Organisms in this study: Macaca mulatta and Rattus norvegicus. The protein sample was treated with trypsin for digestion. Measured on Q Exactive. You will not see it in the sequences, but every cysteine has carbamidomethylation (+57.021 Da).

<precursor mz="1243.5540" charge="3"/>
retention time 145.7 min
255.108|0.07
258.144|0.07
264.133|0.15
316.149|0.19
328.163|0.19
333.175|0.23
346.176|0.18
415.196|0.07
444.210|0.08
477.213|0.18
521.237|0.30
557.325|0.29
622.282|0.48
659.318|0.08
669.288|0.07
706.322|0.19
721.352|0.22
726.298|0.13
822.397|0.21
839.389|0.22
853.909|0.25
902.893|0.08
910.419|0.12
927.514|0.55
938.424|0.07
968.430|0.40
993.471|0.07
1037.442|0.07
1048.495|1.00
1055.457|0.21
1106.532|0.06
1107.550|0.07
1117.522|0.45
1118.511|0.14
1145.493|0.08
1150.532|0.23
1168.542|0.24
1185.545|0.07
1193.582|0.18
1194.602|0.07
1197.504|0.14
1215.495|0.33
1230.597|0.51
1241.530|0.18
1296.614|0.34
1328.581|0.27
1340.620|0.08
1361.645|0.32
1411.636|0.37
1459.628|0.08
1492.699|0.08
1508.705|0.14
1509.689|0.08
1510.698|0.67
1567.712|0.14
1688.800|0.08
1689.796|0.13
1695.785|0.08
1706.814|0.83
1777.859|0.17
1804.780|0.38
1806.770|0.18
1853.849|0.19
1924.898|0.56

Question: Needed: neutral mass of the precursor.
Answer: 3727.640 Da, which is the difference m/z − 1.00728 multiplied by 3.

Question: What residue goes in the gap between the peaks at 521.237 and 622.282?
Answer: It works out to 101.045, which fits threonine (T) (residue mass 101.048).

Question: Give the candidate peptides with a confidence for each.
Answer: GISEDSHLESLQDVGQSAAPTFMIS[+79.9663]PETVTGMGEK
P(correct): 90%

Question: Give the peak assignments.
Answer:
258.14,b3
316.15,y3-NH3
328.16,PTF-H2O internal
333.18,y3
346.18,PTF internal
444.21,SLQD internal
477.21,PTFM internal
521.24,y5
622.28,y6
706.32,b13++
721.35,y7
726.30,b7
822.40,y8
839.39,b8
853.91,y16-H3PO4++
902.89,y16++
938.42,y17++
968.43,b9
1037.44,b10-H2O
1048.50,y10
1055.46,b10
1117.52,y11-H3PO4
1150.53,b11-H2O
1168.54,b11
1197.50,y11-H2O
1215.50,y11
1230.60,y12-H3PO4
1296.61,b12
1328.58,y12
1340.62,b26-H3PO4++
1361.65,y13-H3PO4
1411.64,b13
1459.63,y13
1492.70,b14-H2O
1508.71,y14-H3PO4
1510.70,b14
1567.71,b15
1695.79,b16
1706.81,y16-H3PO4
1777.86,y17-H3PO4
1804.78,y16
1853.85,b18
1924.90,b19

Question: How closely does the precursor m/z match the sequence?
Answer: That is an error of -6.2 ppm, since the calculated m/z is 1243.5618.

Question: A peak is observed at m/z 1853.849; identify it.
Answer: The ion at m/z 1853.849 is b18, corresponding to the first 18 residues (GISEDSHLESLQDVGQSA), charge 1+.

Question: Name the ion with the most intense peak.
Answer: m/z: 1048.495 | Ion: y10 | Description: the last 10 residues (PETVTGMGEK), charge 1+

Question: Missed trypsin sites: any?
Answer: No.